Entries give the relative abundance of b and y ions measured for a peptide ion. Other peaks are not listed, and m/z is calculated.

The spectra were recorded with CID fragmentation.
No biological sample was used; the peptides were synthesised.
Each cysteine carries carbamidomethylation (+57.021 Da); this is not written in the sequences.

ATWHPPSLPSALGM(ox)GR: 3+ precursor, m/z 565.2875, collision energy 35
- 173.092 (1) [b2+]
- 175.119 (1) [y1+]
- 190.092 (1) [y3++]
- 232.140 (1) [y2+]
- 275.144 (4) [y5++]
- 297.145 (1) [b5++]
- 310.663 (1) [y6++]
- 345.672 (1) [b6++]
- 354.179 (1) [y7++]
- 359.171 (2) [b3+]
- 379.176 (4) [y3+]
- 389.188 (1) [b7++]
- 402.705 (100) [y8++]
- 436.197 (81) [y4+]
- 445.730 (14) [b8++]
- 459.247 (4) [y9++]
- 494.256 (7) [b9++]
- 496.230 (6) [b4+]
- 537.772 (11) [b10++]
- 549.281 (28) [y5+]
- 551.290 (7) [y11++]
- 573.291 (17) [b11++]
- 599.816 (5) [y12++]
- 629.833 (51) [b12++]
- 658.343 (7) [b13++]
- 668.346 (2) [y13++]
- 690.336 (2) [b6+]
- 707.350 (8) [y7+]
- 731.861 (2) [b14++]
- 760.372 (1) [b15++]
- 761.385 (8) [y14++]
- 777.368 (2) [b7+]
- 804.403 (11) [y8+]
- 811.909 (1) [y15++]
- 890.452 (59) [b8+]
- 917.487 (1) [y9+]
- 987.505 (1) [b9+]
- 1004.519 (1) [y10+]
- 1074.537 (1) [b10+]
- 1145.574 (4) [b11+]

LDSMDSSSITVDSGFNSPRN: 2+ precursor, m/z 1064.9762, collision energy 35
- 316.150 (2) [b3+]
- 386.215 (18) [y3+]
- 473.247 (12) [y4+]
- 546.757 (1) [y10++]
- 562.218 (7) [b5+]
- 587.290 (16) [y5+]
- 597.281 (2) [y11++]
- 649.250 (3) [b6+]
- 697.339 (1) [y13++]
- 734.358 (12) [y6+]
- 736.282 (6) [b7+]
- 740.855 (3) [y14++]
- 784.371 (4) [y15++]
- 791.379 (23) [y7+]
- 823.314 (11) [b8+]
- 878.411 (41) [y8+]
- 907.405 (7) [y17++]
- 936.398 (18) [b9+]
- 950.921 (10) [y18++]
- 993.438 (100) [y9+]
- 998.949 (17) [b19++]
- 1008.434 (5) [y19++]
- 1037.446 (15) [b10+]
- 1092.507 (31) [y10+]
- 1136.514 (17) [b11+]
- 1193.555 (85) [y11+]
- 1251.541 (17) [b12+]
- 1306.639 (12) [y12+]
- 1338.573 (5) [b13+]
- 1393.671 (15) [y13+]
- 1395.594 (4) [b14+]
- 1480.703 (9) [y14+]
- 1542.663 (4) [b15+]
- 1567.735 (7) [y15+]
- 1656.706 (6) [b16+]
- 1682.762 (1) [y16+]
- 1743.738 (7) [b17+]

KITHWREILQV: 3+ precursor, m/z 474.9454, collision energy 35
- 240.650 (1) [b4++]
- 242.186 (1) [b2+]
- 246.145 (2) [y2+]
- 333.690 (1) [b5++]
- 343.234 (1) [b3+]
- 359.229 (1) [y3+]
- 379.232 (1) [y6++]
- 411.740 (1) [b6++]
- 476.262 (1) [b7++]
- 480.293 (1) [b4+]
- 532.804 (6) [b8++]
- 589.346 (23) [b9++]
- 591.325 (1) [y9++]
- 601.356 (1) [y5+]
- 647.867 (3) [y10++]
- 653.375 (100) [b10++]
- 666.372 (1) [b5+]
- 757.457 (1) [y6+]
- 822.473 (1) [b6+]
- 943.536 (1) [y7+]
- 951.516 (1) [b7+]
- 1064.600 (1) [b8+]
- 1080.595 (1) [y8+]
- 1177.684 (1) [b9+]

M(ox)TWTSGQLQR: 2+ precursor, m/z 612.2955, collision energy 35
- 175.119 (2) [y1+]
- 249.090 (18) [b2+]
- 301.174 (1) [y5++]
- 303.178 (16) [y2+]
- 344.690 (1) [y6++]
- 395.214 (1) [y7++]
- 416.262 (20) [y3+]
- 435.170 (41) [b3+]
- 488.254 (10) [y8++]
- 536.217 (21) [b4+]
- 538.778 (3) [y9++]
- 544.320 (11) [y4+]
- 601.342 (36) [y5+]
- 623.249 (2) [b5+]
- 680.271 (2) [b6+]
- 688.374 (65) [y6+]
- 789.421 (100) [y7+]
- 808.329 (8) [b7+]
- 921.413 (11) [b8+]
- 975.501 (53) [y8+]
- 1049.472 (16) [b9+]
- 1076.548 (4) [y9+]

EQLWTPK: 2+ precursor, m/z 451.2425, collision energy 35
- 147.113 (1) [y1+]
- 244.166 (7) [y2+]
- 258.108 (2) [b2+]
- 322.692 (2) [y5++]
- 345.213 (100) [y3+]
- 371.193 (1) [b3+]
- 531.293 (17) [y4+]
- 557.272 (1) [b4+]
- 644.377 (14) [y5+]
- 658.320 (1) [b5+]
- 755.372 (1) [b6+]
- 772.435 (1) [y6+]

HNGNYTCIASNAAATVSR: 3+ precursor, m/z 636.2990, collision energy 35
- 212.090 (1) [b4++]
- 252.109 (1) [b2+]
- 262.151 (13) [y2+]
- 267.156 (1) [y5++]
- 338.193 (5) [y7++]
- 344.146 (4) [b6++]
- 361.219 (25) [y3+]
- 395.214 (1) [y8++]
- 423.173 (3) [b4+]
- 424.161 (2) [b7++]
- 462.267 (44) [y4+]
- 480.703 (16) [b8++]
- 516.222 (22) [b9++]
- 530.791 (3) [y11++]
- 533.304 (44) [y5+]
- 559.738 (7) [b10++]
- 586.237 (25) [b5+]
- 604.341 (97) [y6+]
- 610.806 (10) [y12++]
- 652.278 (100) [b12++]
- 661.330 (4) [y13++]
- 675.378 (25) [y7+]
- 687.284 (8) [b6+]
- 687.796 (42) [b13++]
- 723.315 (49) [b14++]
- 742.862 (3) [y14++]
- 773.839 (19) [b15++]
- 789.421 (17) [y8+]
- 823.373 (27) [b16++]
- 828.394 (7) [y16++]
- 847.315 (9) [b7+]
- 876.453 (22) [y9+]
- 885.415 (2) [y17++]
- 947.490 (12) [y10+]
- 960.399 (6) [b8+]
- 1031.436 (4) [b9+]
- 1060.575 (3) [y11+]
- 1118.468 (1) [b10+]
- 1321.653 (1) [y13+]
- 1445.623 (1) [b14+]
- 1484.716 (1) [y14+]

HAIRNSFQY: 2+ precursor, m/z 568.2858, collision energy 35
- 182.081 (8) [y1+]
- 209.103 (5) [b2+]
- 310.140 (1) [y2+]
- 322.187 (1) [b3+]
- 340.185 (1) [b6++]
- 407.696 (1) [y6++]
- 413.720 (3) [b7++]
- 457.208 (1) [y3+]
- 464.238 (16) [y7++]
- 477.749 (100) [b8++]
- 499.756 (1) [y8++]
- 544.240 (1) [y4+]
- 592.331 (1) [b5+]
- 658.283 (1) [y5+]
- 679.363 (1) [b6+]
- 814.384 (4) [y6+]
- 826.432 (10) [b7+]
- 927.468 (10) [y7+]
- 954.490 (25) [b8+]
- 998.505 (5) [y8+]

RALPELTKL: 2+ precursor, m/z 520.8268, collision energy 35
- 228.146 (1) [b2+]
- 237.668 (1) [y4++]
- 260.197 (12) [y2+]
- 284.166 (1) [b5++]
- 302.189 (1) [y5++]
- 340.708 (2) [b6++]
- 341.230 (10) [b3+]
- 361.245 (6) [y3+]
- 391.232 (4) [b7++]
- 407.258 (8) [y7++]
- 438.282 (5) [b4+]
- 442.776 (4) [y8++]
- 455.279 (100) [b8++]
- 474.329 (9) [y4+]
- 567.325 (16) [b5+]
- 603.371 (1) [y5+]
- 680.409 (32) [b6+]
- 700.424 (4) [y6+]
- 781.457 (58) [b7+]
- 813.508 (1) [y7+]
- 884.545 (1) [y8+]
- 909.552 (15) [b8+]